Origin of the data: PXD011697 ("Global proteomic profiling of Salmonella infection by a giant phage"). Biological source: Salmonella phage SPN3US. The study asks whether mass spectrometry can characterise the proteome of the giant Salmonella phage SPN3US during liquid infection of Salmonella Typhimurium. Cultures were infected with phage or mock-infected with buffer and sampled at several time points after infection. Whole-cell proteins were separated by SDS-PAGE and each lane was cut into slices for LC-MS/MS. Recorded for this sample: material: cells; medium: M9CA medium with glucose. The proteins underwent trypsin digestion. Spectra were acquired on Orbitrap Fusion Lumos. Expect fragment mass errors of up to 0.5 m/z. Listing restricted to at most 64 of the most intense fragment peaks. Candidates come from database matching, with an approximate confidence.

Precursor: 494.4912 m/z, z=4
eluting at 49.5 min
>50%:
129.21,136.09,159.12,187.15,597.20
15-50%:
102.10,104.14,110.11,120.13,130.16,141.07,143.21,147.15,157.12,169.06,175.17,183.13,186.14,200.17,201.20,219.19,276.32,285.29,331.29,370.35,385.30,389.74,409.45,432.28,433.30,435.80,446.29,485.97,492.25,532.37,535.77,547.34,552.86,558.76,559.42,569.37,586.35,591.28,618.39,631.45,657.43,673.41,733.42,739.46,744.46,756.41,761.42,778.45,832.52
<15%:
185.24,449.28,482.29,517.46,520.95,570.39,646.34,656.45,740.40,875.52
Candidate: GEDLREQNYMGLHTVGR
Assignment confidence: secure
Monoisotopic mass: 1973.9378 Da | Mass error: -1.0 ppm | Intensity explained: 37% | Bonds covered: 8 of 16 | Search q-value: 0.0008 | Measured neutral mass: 1973.936 Da | Residues whose order the peaks leave open: G1-E2, D3-N8, G11-L12, V15-G16
Peak annotations:
Imm-M	104.14
Imm-H	110.11
Imm-Y	136.09
a2	159.12
b2-H2O	169.06
y1	175.17
b2	187.15
y3	331.29
y7^2+	370.35
y4	432.28
y8^2+	435.80
y9^2+	517.46
y5	569.37
y5 isotope	570.39
y15^3+	597.20
y7	739.46
y7 isotope	740.40